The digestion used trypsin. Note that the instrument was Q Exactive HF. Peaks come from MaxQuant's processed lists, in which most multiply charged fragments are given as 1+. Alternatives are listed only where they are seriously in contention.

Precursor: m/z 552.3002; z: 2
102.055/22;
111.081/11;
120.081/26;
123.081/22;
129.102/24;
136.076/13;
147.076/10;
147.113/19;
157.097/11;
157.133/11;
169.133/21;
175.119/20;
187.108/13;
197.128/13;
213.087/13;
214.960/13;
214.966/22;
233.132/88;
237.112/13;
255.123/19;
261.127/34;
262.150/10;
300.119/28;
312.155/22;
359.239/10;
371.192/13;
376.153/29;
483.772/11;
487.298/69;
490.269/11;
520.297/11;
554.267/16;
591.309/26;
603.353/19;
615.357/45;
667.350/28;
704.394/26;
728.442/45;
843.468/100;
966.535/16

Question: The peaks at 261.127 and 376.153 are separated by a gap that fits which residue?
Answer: The gap equals 115.026 and corresponds to aspartate (D), which has a residue mass of 115.027.

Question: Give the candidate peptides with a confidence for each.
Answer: M(ox)LDLQGAALR
Match confidence: high

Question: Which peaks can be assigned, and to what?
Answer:
| m/z | ion |
|---|---|
| 175.119 | y1 |
| 197.128 | b2-CH4SO |
| 233.132 | a2 |
| 261.127 | b2 |
| 312.155 | b3-CH4SO |
| 359.239 | y3 |
| 376.153 | b3 |
| 487.298 | y5 |
| 520.297 | precursor-CH4SO++ |
| 615.357 | y6 |
| 728.442 | y7 |
| 843.468 | y8 |

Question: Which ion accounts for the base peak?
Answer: Identity of m/z 843.468: y8 - the last 8 residues (DLQGAALR), charge 1+.